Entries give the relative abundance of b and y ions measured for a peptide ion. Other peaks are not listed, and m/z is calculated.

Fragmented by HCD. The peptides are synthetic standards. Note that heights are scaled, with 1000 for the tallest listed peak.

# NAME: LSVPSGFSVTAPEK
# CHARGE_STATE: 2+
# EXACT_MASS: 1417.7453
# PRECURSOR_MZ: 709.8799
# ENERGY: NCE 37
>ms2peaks
[373.208, 1000] [y3]
[201.123, 335] [b2]
[545.293, 307] [y5]
[1022.515, 296] [y10]
[1119.568, 290] [y11]
[444.245, 268] [y4]
[560.288, 217] [y11^2]
[147.113, 197] [y1]
[731.393, 188] [y7]
[935.483, 188] [y9]
[644.361, 92] [y6]
[878.462, 63] [y8]
[276.155, 58] [y2]
[775.398, 21] [b8]

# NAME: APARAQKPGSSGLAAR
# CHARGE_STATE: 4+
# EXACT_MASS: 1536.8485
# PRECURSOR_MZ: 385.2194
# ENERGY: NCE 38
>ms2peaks
[317.193, 1000] [y3]
[175.119, 938] [y1]
[718.384, 430] [y8]
[246.156, 412] [y2]
[487.299, 301] [y5]
[815.437, 273] [y9]
[169.097, 224] [b2]
[661.363, 183] [y7]
[574.331, 167] [y6]
[430.277, 153] [y4]
[240.134, 128] [b3]
[396.235, 115] [b4]
[595.331, 81] [b6]
[408.222, 75] [y9^2]
[467.272, 67] [b5]

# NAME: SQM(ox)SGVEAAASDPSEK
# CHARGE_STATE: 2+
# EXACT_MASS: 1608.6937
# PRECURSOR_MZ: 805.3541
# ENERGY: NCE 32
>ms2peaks
[460.240, 1000] [y4]
[1004.453, 455] [y10]
[216.098, 337] [b2]
[875.411, 289] [y9]
[733.336, 272] [y7]
[804.373, 268] [y8]
[1247.575, 268] [y13]
[662.299, 177] [y6]
[1160.543, 170] [y12]
[1103.521, 88] [y11]
[363.133, 84] [b3]
[575.267, 84] [y5]
[1394.610, 77] [y14]
[606.255, 56] [b6]
[507.187, 42] [b5]
[147.113, 42] [y1]
[276.155, 33] [y2]
[450.165, 33] [b4]
[697.809, 26] [y14^2]
[735.298, 23] [b7]
[948.409, 19] [b10]

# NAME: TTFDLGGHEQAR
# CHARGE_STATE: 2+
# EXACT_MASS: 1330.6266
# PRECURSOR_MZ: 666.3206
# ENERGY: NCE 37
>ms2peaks
[754.359, 1000] [y7]
[867.443, 473] [y8]
[982.470, 462] [y9]
[1129.538, 348] [y10]
[203.103, 299] [b2]
[175.119, 277] [y1]
[640.316, 173] [y5]
[697.338, 154] [y6]
[374.215, 143] [y3]
[377.683, 125] [y7^2]
[465.198, 120] [b4]
[491.739, 119] [y9^2]
[503.257, 100] [y4]

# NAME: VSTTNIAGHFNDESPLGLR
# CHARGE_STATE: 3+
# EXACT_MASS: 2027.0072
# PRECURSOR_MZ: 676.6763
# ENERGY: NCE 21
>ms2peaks
[921.461, 1000] [y17^2]
[671.331, 378] [y12^2]
[187.108, 372] [b2]
[706.849, 302] [y13^2]
[964.977, 212] [y18^2]
[820.413, 156] [y15^2]
[870.937, 135] [y16^2]
[555.361, 131] [y5]
[763.392, 101] [y14^2]
[927.455, 99] [b18^2]
[278.184, 71] [y5^2]
[642.393, 62] [y6]
[737.334, 38] [b14^2]
[693.818, 37] [b13^2]
[616.330, 37] [b6]
[886.463, 29] [y8]
[629.297, 27] [b12^2]
[571.783, 24] [b11^2]
[503.246, 24] [b5]
[771.436, 21] [y7]
[687.367, 20] [b7]
[642.820, 20] [y11^2]
[175.119, 20] [y1]
[321.700, 16] [y6^2]
[345.224, 16] [y3]
[842.402, 14] [b16^2]
[574.291, 12] [y10^2]
[1000.506, 10] [y9]
[441.227, 10] [b9^2]
[288.155, 8] [b3]

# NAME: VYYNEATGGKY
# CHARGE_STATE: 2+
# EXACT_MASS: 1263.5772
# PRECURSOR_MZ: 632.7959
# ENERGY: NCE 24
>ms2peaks
[1002.453, 1000] [y9]
[263.137, 831] [y5^2]
[263.139, 831] [b2]
[839.389, 289] [y8]
[501.730, 209] [y9^2]
[596.304, 193] [y6]
[583.262, 179] [y10^2]
[525.267, 177] [y5]
[1165.516, 156] [y10]
[424.219, 147] [y4]
[426.202, 111] [b3]
[725.346, 110] [y7]
[182.081, 104] [y1]
[669.288, 71] [b5]
[542.259, 55] [b10^2]
[310.176, 49] [y2]
[367.198, 48] [y3]
[740.325, 45] [b6]
[540.245, 43] [b4]
[1083.510, 39] [b10]
[955.416, 25] [b9]
[841.373, 24] [b7]
[898.394, 12] [b8]
[420.198, 2] [y8^2]

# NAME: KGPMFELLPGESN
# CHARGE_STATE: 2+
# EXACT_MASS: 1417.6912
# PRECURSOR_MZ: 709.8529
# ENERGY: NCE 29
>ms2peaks
[916.496, 1000] [b8]
[503.210, 948] [y5]
[220.093, 374] [y2]
[133.061, 221] [y1]
[1199.613, 203] [b11]
[803.412, 174] [b7]
[1070.570, 91] [b10]
[690.328, 62] [b6]
[616.294, 50] [y6]
[561.285, 48] [b5]
[1286.645, 42] [b12]

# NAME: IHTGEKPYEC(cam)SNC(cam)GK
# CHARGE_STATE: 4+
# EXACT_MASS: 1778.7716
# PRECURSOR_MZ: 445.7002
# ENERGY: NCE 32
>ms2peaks
[251.150, 1000] [b2]
[364.165, 717] [y3]
[478.208, 470] [y4]
[204.134, 371] [y2]
[565.240, 338] [y5]
[463.740, 336] [b8^2]
[528.261, 282] [b9^2]
[147.113, 177] [y1]
[538.262, 161] [b5]
[352.198, 133] [b3]
[725.271, 104] [y6]
[666.357, 99] [b6]
[608.277, 50] [b10^2]

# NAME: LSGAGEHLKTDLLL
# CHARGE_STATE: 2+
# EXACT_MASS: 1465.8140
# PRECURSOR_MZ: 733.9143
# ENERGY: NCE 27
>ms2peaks
[668.367, 1000] [b13^2]
[611.825, 736] [b12^2]
[1222.643, 271] [b12]
[555.283, 242] [b11^2]
[245.186, 236] [y2]
[677.372, 220] [y13^2]
[633.856, 158] [y12^2]
[201.123, 155] [b2]
[1109.559, 152] [b11]
[765.389, 130] [b8]
[652.305, 104] [b7]
[952.583, 83] [y8]
[893.484, 78] [b9]
[702.440, 75] [y6]
[329.182, 53] [b4]
[1138.647, 52] [y10]
[258.145, 52] [b3]
[815.524, 48] [y7]
[515.246, 41] [b6]
[132.102, 39] [y1]
[1266.705, 35] [y12]
[497.769, 33] [b10^2]
[1335.727, 32] [b13]
[994.532, 28] [b10]
[605.346, 28] [y11^2]
[569.827, 25] [y10^2]
[358.270, 19] [y3]
[1081.625, 15] [y9]
[574.345, 13] [y5]
[1353.737, 12] [y13]
[476.795, 12] [y8^2]
[473.297, 10] [y4]
[447.246, 9] [b9^2]
[386.203, 6] [b5]

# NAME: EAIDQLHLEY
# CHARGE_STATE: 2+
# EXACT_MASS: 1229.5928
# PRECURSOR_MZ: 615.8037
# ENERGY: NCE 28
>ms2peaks
[917.436, 1000] [y7]
[182.081, 789] [y1]
[201.087, 721] [b2]
[561.267, 430] [y4]
[1030.520, 371] [y8]
[674.351, 333] [y5]
[802.409, 246] [y6]
[515.764, 216] [y8^2]
[1049.526, 110] [b9]
[314.171, 85] [b3]
[920.484, 72] [b8]
[459.222, 52] [y7^2]
[807.400, 51] [b7]
[1101.557, 51] [y9]
[311.124, 49] [y2]
[424.208, 47] [y3]
[525.267, 36] [b9^2]
[429.198, 33] [b4]
[557.257, 31] [b5]
[670.341, 24] [b6]
[551.282, 22] [y9^2]
[401.708, 20] [y6^2]
[460.745, 16] [b8^2]
[404.203, 6] [b7^2]

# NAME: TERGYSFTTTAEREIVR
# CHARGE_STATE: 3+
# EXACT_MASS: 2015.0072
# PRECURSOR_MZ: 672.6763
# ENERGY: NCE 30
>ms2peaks
[175.119, 1000] [y1]
[815.415, 921] [y14^2]
[921.455, 585] [b16^2]
[336.711, 413] [y5^2]
[705.373, 321] [y12^2]
[871.921, 269] [b15^2]
[387.199, 198] [b3]
[387.271, 179] [y3]
[841.384, 179] [b7]
[231.098, 164] [b2]
[694.315, 163] [b6]
[661.857, 150] [y11^2]
[786.904, 146] [y13^2]
[516.314, 146] [y4]
[942.432, 114] [b8]
[750.857, 77] [b13^2]
[588.323, 74] [y10^2]
[537.799, 68] [y9^2]
[1344.607, 66] [b12]
[471.719, 64] [b8^2]
[274.187, 60] [y2]
[607.283, 52] [b5]
[487.275, 42] [y8^2]
[1043.479, 41] [b9]
[436.751, 40] [y7^2]
[1215.564, 26] [b11]
[401.233, 22] [y6^2]
[522.243, 19] [b9^2]